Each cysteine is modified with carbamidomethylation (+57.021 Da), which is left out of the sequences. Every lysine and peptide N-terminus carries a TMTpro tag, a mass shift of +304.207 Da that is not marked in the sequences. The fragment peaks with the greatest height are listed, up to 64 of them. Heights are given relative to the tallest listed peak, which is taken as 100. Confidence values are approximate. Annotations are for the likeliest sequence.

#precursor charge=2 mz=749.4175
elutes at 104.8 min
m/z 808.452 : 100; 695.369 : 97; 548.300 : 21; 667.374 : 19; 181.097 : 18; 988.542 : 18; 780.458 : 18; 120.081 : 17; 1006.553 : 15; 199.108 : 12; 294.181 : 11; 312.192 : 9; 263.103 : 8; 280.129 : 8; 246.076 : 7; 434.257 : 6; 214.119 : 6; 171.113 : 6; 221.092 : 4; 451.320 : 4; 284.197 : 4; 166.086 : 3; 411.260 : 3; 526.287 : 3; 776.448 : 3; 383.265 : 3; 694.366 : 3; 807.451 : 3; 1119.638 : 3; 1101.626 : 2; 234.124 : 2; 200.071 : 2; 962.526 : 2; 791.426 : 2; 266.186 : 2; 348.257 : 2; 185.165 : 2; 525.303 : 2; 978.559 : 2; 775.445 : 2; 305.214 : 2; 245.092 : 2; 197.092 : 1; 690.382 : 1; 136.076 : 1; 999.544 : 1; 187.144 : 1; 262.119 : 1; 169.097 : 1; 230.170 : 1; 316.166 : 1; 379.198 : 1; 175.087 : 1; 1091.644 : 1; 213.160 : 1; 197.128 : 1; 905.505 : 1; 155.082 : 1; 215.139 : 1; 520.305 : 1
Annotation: 166.086 = y1 +F, 280.129 = y2 +N, 379.198 = y3 +V, 690.382 = y6 +PTI, 434.257 = b1 +E, 548.300 = b2 +N, 695.369 = b3 +F, 808.452 = b4 +I, 905.505 = b5 +P, 1006.553 = b6 +T, 1119.638 = b7 +I, 262.119 = y2-H2O, 263.103 = y2-NH3, 791.426 = b4-NH3, 988.542 = b6-H2O, 1101.626 = b7-H2O, 520.305 = a2, 667.374 = a3, 780.458 = a4, 978.559 = a6, 1091.644 = a7, 171.113 = PT-CO internal, 181.097 = PT-H2O internal, 185.165 = IV-CO internal, 187.144 = TI-CO internal, 197.128 = TI-H2O internal, 199.108 = PT internal, 213.160 = IV internal, 214.119 = VN internal, 215.139 = TI internal, 294.181 = IPT-H2O internal, 312.192 = IPT internal, 411.260 = PTIV internal, 525.303 = PTIVN internal, 120.081 = imm. F, 305.214 = intact tag
Possible identities:
- ENFIPTIVNF (almost certain)
Mods: only the fixed ones
Chemical formula: C65[13C]7H109N13[15N]2O19
Calculated monoisotopic mass: 1496.8200 Da
Share of listed intensity explained: 88%
Bond coverage: 9 of 9
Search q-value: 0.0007
Neutral mass: 1496.820 Da
Cleavage: one end was not made by the enzyme
Stretches of unproven order: none

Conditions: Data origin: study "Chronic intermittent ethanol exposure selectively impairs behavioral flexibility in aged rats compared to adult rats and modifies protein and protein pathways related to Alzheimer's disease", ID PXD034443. Origin (species): Rattus norvegicus. Recorded for this sample: material: hippocampus; time: aged (70 weeks old at start); tmt mix: ethanol gavage and water gavage rats; fraction: 8. The digestion used trypsin. Mass spectrometer: Q Exactive HF.